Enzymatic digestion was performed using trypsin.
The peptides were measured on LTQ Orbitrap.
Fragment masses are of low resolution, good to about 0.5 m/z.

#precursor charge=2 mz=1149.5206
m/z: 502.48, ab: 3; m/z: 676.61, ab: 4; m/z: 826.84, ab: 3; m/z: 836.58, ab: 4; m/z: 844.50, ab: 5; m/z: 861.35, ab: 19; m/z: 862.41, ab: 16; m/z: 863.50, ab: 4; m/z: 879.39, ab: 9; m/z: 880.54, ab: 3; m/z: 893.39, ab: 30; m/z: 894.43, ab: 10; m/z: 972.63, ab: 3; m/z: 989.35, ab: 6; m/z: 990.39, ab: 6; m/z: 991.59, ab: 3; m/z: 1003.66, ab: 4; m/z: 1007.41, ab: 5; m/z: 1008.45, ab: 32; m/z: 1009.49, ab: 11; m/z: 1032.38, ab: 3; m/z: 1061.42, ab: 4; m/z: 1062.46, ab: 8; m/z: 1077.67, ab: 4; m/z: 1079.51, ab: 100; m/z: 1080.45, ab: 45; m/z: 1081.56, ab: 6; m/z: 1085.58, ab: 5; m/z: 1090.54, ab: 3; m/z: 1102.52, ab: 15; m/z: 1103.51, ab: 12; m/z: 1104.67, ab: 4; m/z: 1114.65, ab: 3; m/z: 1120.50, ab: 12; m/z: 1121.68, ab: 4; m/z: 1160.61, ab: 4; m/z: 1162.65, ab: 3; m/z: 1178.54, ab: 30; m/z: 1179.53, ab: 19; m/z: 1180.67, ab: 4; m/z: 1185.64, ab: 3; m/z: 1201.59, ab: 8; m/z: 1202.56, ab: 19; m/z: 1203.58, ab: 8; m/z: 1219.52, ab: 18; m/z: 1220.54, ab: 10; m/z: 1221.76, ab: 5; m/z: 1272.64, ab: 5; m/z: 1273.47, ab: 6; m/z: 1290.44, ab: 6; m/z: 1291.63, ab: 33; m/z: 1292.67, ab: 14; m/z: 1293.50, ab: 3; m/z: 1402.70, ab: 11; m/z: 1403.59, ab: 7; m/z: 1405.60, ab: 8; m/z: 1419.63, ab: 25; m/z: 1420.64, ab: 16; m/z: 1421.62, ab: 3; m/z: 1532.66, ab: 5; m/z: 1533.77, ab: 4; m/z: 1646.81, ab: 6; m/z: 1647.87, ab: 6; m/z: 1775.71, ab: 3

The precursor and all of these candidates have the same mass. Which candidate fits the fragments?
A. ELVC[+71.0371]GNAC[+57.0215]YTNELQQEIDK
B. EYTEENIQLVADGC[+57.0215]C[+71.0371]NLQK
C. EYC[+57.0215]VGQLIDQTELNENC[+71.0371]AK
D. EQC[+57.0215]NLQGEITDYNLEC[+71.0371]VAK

Answer: B
b and y ions matched in the spectrum: 2 for A, 19 for B, 4 for C and 0 for D.

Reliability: fairly confident
Labelled peaks: b7-H2O = 861.35 | b7 = 879.39 | b7 isotope = 880.54 | y7 = 893.39 | y7 isotope = 894.43 | b8-H2O = 989.35 | y17^2 = 1003.66 | b8 = 1007.41 | y8 = 1008.45 | y8 isotope = 1009.49 | y9-H2O = 1061.42 | y9-NH3 = 1062.46 | y9 = 1079.51 | y9 isotope = 1080.45 | b9-H2O = 1102.52 | b9 = 1120.50 | b9 isotope = 1121.68 | y10-H2O = 1160.61 | y10 = 1178.54 | y10 isotope = 1179.53 | b10-H2O = 1201.59 | b10-NH3 = 1202.56 | b10-NH3 isotope = 1203.58 | b10 = 1219.52 | b10 isotope = 1220.54 | b11-H2O = 1272.64 | y11 = 1291.63 | y11 isotope = 1292.67 | y12-NH3 = 1402.70 | y12-NH3 isotope = 1403.59 | b12 = 1405.60 | y12 = 1419.63 | y12 isotope = 1420.64 | y13 = 1532.66 | y13 isotope = 1533.77 | y14 = 1646.81 | y14 isotope = 1647.87 | y15 = 1775.71